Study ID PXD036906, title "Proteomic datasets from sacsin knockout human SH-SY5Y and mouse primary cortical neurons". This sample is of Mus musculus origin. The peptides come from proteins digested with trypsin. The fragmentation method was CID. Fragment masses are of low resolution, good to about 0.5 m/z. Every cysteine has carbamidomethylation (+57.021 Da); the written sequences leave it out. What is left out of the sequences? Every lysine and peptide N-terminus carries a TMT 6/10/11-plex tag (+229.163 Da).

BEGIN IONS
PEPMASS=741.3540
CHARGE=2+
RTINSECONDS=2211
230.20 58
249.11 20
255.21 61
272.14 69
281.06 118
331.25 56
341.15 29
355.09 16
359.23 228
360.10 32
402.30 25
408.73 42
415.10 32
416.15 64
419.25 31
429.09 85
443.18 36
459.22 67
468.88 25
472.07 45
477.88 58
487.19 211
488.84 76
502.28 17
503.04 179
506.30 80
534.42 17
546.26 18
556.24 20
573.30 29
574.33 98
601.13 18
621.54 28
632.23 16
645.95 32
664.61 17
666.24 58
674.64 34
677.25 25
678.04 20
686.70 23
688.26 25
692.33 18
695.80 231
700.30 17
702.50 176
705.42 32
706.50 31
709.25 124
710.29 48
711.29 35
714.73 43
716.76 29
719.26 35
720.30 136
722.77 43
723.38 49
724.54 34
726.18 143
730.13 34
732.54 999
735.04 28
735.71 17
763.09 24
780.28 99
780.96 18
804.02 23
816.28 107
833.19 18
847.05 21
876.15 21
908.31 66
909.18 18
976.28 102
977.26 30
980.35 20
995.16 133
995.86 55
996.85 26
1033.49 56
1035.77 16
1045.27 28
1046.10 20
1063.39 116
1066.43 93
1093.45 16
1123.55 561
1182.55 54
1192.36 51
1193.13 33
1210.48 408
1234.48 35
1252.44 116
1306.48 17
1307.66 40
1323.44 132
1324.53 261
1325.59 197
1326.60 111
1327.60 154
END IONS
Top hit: EGASQNCSFPR - firm, 99%
Formula: C58[13C]4H97N18[15N]O21S
Precursor error: +0.2 ppm
Share of listed intensity explained: 51%
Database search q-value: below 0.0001
From protein: Coilin (Coil, Q5SU73)
Location: 210-220
Protein's organism: Mus musculus
Order not shown by the fragments: none
Peak annotations: y2 272.14, y3 419.25, y4 506.30, y5 666.24, y6 780.28, y7 908.31, y8 995.16, y9 1066.43, y10 1123.55, b1 359.23, b2 416.15, b3 487.19, b4 574.33, b5 702.50, b6 816.28, b7 976.28, b8 1063.39, b9 1210.48, b10 1307.66, b4-H2O 556.24, b8-H2O 1045.27, b9-H2O 1192.36, a1 331.25, a3 459.22, precursor-H2O 2+ 732.54, b1 isotope 360.10, y7 isotope 909.18, b8-H2O isotope 1046.10